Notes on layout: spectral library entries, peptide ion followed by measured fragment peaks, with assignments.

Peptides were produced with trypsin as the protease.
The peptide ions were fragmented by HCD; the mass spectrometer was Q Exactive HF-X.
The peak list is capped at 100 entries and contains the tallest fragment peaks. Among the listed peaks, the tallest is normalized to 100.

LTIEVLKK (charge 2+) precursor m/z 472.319
(729.4964, 100%) = y6
(187.1467, 97%) = a2
(319.1761, 90%)
(129.1042, 82%) = y1-H2O
(533.2744, 79%)
(270.1483, 78%)
(558.8103, 70%)
(215.1420, 69%) = b2
(175.1214, 60%)
(616.4109, 59%) = y5
(510.2835, 58%)
(646.3600, 56%)
(509.7818, 56%)
(558.3095, 55%)
(830.5650, 54%)
(147.1148, 53%) = y1
(434.2047, 48%)
(744.4426, 40%)
(171.1516, 35%)
(636.3168, 34%)
(560.3225, 33%)
(142.1247, 33%)
(130.0883, 30%) = y1-NH3
(342.2072, 30%) = internal IEV
(199.1467, 30%)
(275.2116, 28%) = y2
(110.0731, 27%)
(157.1357, 27%)
(466.2472, 27%)
(197.1312, 27%) = b2-H2O
(487.3675, 26%) = y4
(375.2433, 25%)
(367.1741, 25%)
(120.0826, 25%)
(242.1896, 24%)
(829.4627, 24%)
(415.2332, 23%)
(185.1311, 22%)
(759.4172, 22%)
(654.3307, 21%)
(644.3398, 21%)
(298.1435, 20%)
(226.1214, 20%)
(169.1359, 19%)
(243.1367, 19%)
(136.0776, 18%)
(270.1843, 18%)
(185.1674, 17%)
(549.2859, 17%)
(388.2978, 17%) = y3
(309.6577, 16%)
(201.1261, 15%)
(365.2519, 15%) = y6++
(630.3667, 15%)
(415.7831, 15%)
(158.0943, 15%)
(143.1195, 15%)
(152.1090, 14%)
(199.1823, 14%)
(195.0910, 13%)
(618.3079, 13%)
(227.1788, 13%)
(517.2757, 13%)
(749.4039, 13%)
(673.4068, 12%)
(443.2546, 12%) = internal TIEV
(310.2168, 12%) = b3-H2O
(112.0886, 12%)
(743.3571, 12%)
(741.3849, 12%)
(171.1156, 12%)
(246.1848, 12%)
(429.2285, 11%)
(318.6633, 11%)
(173.1312, 11%)
(402.2526, 11%)
(504.2921, 10%)
(102.0566, 10%) = immonium E
(115.0884, 10%)
(271.1817, 10%)
(503.2921, 10%)
(169.0997, 10%)
(201.0901, 10%)
(204.1375, 10%)
(544.3282, 10%)
(101.0726, 9%)
(213.1628, 9%)
(344.1870, 9%) = internal TIE
(768.4233, 9%)
(598.4034, 9%) = y5-H2O
(463.3201, 9%)
(767.4128, 9%)
(845.5050, 9%)
(444.2725, 8%)
(633.3304, 8%)
(455.3012, 8%)
(840.5368, 8%)
(843.4806, 8%)
(556.3445, 8%) = b5
(567.2950, 8%)
Confidence: 99%

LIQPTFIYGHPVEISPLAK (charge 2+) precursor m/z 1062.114
(885.4985, 100%) = y16++ 13C
(884.9965, 79%) = y16++
(953.5793, 65%) = y9
(101.0727, 60%) = immonium Q
(940.5193, 56%) = y17-NH3++
(199.1831, 51%) = a2
(428.2927, 49%) = y4
(355.2383, 45%) = b3
(1310.7289, 42%) = y12
(227.1785, 38%) = b2
(1147.6617, 33%) = y11
(1768.9956, 32%) = y16
(515.3260, 27%) = y5
(218.1529, 23%) = y2
(940.0247, 19%) = y17-H2O++
(1423.8198, 19%) = y13
(459.2661, 16%) = internal PTFI
(1116.0397, 16%)
(1090.6460, 15%) = y10
(816.4140, 14%)
(346.1805, 14%) = internal PTF
(129.1041, 13%) = y1-H2O
(949.5277, 13%) = y17++ 13C
(147.1147, 13%) = y1
(1170.6444, 13%) = b10
(1084.0338, 12%)
(1136.5746, 11%)
(700.4109, 11%) = b6
(242.1531, 11%) = internal IQ
(1053.6123, 10%)
(628.4143, 10%) = y6
(133.0878, 10%)
(757.4563, 9%) = y7
(570.3001, 9%)
(328.1685, 9%) = internal PTF-H2O
(949.0287, 9%) = y17++
(431.2719, 8%)
(572.3551, 8%)
(1004.5659, 8%)
(600.3165, 8%)
(457.2203, 8%)
(282.1847, 8%) = internal PLA
(1571.8905, 8%) = y14 13C
(1054.1005, 7%)
(1570.8859, 7%) = y14
(1075.6093, 7%)
(876.4915, 7%) = y16-NH3++
(1142.6268, 7%)
(813.5017, 7%) = b7
(120.0827, 7%) = immonium F
(1053.0996, 6%) = p-H2O++
(130.0882, 6%) = y1-NH3
(622.3333, 6%) = internal PTFIY
(1254.6707, 6%)
(211.1462, 6%) = internal PL
(682.4011, 6%) = b6-H2O
(1341.7140, 5%)
(883.4854, 5%)
(1202.6573, 5%)
(1696.9551, 5%) = b15 13C
(1342.7002, 5%)
(587.3246, 5%)
(788.4207, 5%)
(720.3805, 5%)
(526.2574, 5%)
(875.9893, 5%) = y16-H2O++
(118.0630, 5%)
(1495.8137, 5%) = b13
(785.9476, 5%) = y14++
(1136.0835, 5%)
(429.2252, 5%)
(927.4519, 5%)
(543.3000, 5%)
(542.3062, 5%)
(1137.5457, 5%)
(200.1415, 5%) = y2-H2O
(183.1518, 4%) = internal PL-CO
(335.1538, 4%)
(327.1724, 4%) = internal QPT
(1466.8578, 4%)
(226.1225, 4%) = internal QP
(735.4069, 4%)
(1671.9430, 4%) = y15
(685.4389, 4%)
(1695.9407, 4%) = b15
(1622.8910, 4%)
(369.2196, 4%) = internal SPLA
(1551.8420, 4%)
(467.2097, 4%)
(1141.6011, 4%)
(734.3834, 4%)
(199.1111, 4%) = internal PT
(175.1220, 4%)
(1608.9110, 4%) = b14
(300.9217, 4%)
(439.2139, 3%)
(1281.7458, 3%)
(569.3195, 3%)
(1452.7505, 3%)
(616.3828, 3%)
Confidence: 99%